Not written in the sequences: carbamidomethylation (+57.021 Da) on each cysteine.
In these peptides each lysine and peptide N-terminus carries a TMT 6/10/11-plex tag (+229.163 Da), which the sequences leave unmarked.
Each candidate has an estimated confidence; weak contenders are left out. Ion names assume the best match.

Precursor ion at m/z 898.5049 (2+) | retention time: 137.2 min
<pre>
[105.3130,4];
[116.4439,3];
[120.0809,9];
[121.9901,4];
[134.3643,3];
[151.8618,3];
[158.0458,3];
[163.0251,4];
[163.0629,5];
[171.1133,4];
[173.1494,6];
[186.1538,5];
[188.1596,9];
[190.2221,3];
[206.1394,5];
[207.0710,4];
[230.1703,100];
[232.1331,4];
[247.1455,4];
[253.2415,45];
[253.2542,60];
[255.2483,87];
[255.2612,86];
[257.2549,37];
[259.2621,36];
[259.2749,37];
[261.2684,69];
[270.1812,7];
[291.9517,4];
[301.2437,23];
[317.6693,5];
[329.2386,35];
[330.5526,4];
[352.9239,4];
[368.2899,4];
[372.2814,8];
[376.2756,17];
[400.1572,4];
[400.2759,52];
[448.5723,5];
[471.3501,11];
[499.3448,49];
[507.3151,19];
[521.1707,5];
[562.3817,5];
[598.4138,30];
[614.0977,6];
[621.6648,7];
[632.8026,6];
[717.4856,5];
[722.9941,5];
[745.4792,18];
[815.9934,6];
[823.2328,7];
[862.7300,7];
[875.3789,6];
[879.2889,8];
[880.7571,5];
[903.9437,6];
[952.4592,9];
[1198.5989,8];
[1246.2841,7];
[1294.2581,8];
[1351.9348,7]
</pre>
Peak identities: 376.2756 y1, 507.3151 y2, 952.4592 y6, 1198.5989 y8, 329.2386 b1, 400.2759 b2, 499.3448 b3, 598.4138 b4, 745.4792 b5, 301.2437 a1, 372.2814 a2, 471.3501 a3, 717.4856 a5, 270.1812 int AVV, 120.0809 imm(F), 230.1703 whole tag
Candidate: VAVVFVTNDDMK - 99%
Chemical formula: C75[13C]8H136N16[15N]2O23S | Explained intensity: 38% | Cleavages seen: 8 of 11 | From protein: UDP-glucose:glycoprotein glucosyltransferase (MGAL_10B055210, A0A8B6CDP2) | Protein's organism: Mytilus galloprovincialis | Observed mass: 1794.995 Da | Order taken from the database: T7-D10

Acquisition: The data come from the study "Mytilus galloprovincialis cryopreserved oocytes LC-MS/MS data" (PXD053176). Species: Mytilus galloprovincialis. Conditions of this sample: material: oocytes; multiplexed conditions: seawater control, DMSO 1.5 M, ethylene glycol 1.5 M, each cryoprotectant with flash freezing or monitored slow freezing; fraction: 6. Proteins were digested with trypsin. The experiment used LTQ Orbitrap Elite as its mass spectrometer.